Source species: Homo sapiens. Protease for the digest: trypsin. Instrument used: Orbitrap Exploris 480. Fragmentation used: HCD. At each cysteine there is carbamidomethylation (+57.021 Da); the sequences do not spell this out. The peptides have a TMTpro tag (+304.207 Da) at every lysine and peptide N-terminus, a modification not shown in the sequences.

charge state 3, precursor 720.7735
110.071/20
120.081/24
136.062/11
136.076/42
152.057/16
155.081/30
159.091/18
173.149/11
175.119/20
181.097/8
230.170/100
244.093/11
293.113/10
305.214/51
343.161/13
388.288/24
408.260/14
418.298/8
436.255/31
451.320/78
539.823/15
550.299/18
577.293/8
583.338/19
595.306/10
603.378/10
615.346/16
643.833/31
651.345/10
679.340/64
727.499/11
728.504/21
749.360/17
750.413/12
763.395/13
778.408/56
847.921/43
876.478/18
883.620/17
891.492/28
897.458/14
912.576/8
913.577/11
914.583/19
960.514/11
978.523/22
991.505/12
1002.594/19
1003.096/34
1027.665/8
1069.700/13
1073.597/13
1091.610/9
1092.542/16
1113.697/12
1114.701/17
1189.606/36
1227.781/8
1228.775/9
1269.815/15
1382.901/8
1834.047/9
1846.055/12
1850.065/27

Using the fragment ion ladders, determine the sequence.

With a charge of 3+, the precursor at m/z 720.7735 amounts to 2159.299 Da as a neutral molecule.

y series, C-terminal residue first, counted from water plus a proton (19.018):
y1 451.320: +432.302 = K(+304.21)
y2 883.620: +432.300 = K(+304.21)
y3 1069.700: +186.080 = W
y5 1269.815: +200.115 = a gap that may be L/I + S, or T + V (this step gives no order)
y6 1382.901: +113.086 = L/I
Step from the final y ion to the whole peptide (MH+): 777.40 = an unassigned stretch

b ladder, starting at 1.007 for a proton, read from the N-terminus:
b1 436.255: +435.248 = M with the terminal +304.21
b2 550.299: +114.044 = N
b3 679.340: +129.041 = E
b4 778.408: +99.068 = V
b5 891.492: +113.084 = L/I
b6 978.523: +87.031 = S
b7 1091.610: +113.087 = L/I
Last b ion to whole peptide (MH+, less water): 1050.69 = an unassigned stretch

For the matched peptide, MNEVISLWKK, the calculated mass is 2159.296 Da. Note that the steps do not separate L from I.

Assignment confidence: 0.99
Peak assignments:
- Imm-W, 159.091
- whole tag, 305.214
- internal NEV, 343.161
- a1, 408.260
- b1, 436.255
- y1, 451.320
- b2, 550.299
- a3, 651.345
- b3, 679.340
- a4, 750.413
- b4, 778.408
- y2, 883.620
- b5, 891.492
- b6-18, 960.514
- b6, 978.523
- y3, 1069.700
- b7-18, 1073.597
- b7, 1091.610
- y5, 1269.815
- y6, 1382.901